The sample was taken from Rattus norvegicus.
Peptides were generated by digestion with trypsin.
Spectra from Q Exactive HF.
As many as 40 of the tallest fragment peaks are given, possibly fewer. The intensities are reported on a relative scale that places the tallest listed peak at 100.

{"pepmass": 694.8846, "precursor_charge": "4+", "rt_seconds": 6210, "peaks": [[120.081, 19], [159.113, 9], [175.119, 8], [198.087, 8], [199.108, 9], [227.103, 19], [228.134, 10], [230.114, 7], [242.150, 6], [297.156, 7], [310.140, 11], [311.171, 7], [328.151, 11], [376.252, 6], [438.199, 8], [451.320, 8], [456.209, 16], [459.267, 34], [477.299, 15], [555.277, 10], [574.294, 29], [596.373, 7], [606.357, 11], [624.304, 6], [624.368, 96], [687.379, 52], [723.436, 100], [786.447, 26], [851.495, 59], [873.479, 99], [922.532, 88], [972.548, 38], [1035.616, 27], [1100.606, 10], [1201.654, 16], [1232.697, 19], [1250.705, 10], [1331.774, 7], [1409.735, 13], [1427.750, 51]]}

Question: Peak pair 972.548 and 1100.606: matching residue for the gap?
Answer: The gap is 128.058, which matches glutamine (Q), residue mass 128.059.

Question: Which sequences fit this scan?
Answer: (+304.21)-ATFVQALQSVPETQVSVLDNGLR
Reliability: 99%

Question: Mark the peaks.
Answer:
120.081 → immonium F
175.119 → y1
199.108 → int. PE-CO
227.103 → int. PE
228.134 → int. VQ
230.114 → int. TQ
242.150 → int. LQ
310.140 → int. PET-H2O
328.151 → int. PET
376.252 → b1
456.209 → int. PETQ
459.267 → y4
477.299 → b2
555.277 → int. PETQV
574.294 → y5
596.373 → a3
606.357 → b3-H2O
624.368 → b3
687.379 → y6
723.436 → b4
786.447 → y7
851.495 → b5
873.479 → y8
922.532 → b6
972.548 → y9
1035.616 → b7
1100.606 → y10
1201.654 → y11
1232.697 → b9-H2O
1250.705 → b9
1331.774 → b10-H2O
1409.735 → y13-H2O
1427.750 → y13

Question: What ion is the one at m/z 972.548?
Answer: That's y9 at m/z 972.548, in other words the last 9 residues (VSVLDNGLR), charge 1+.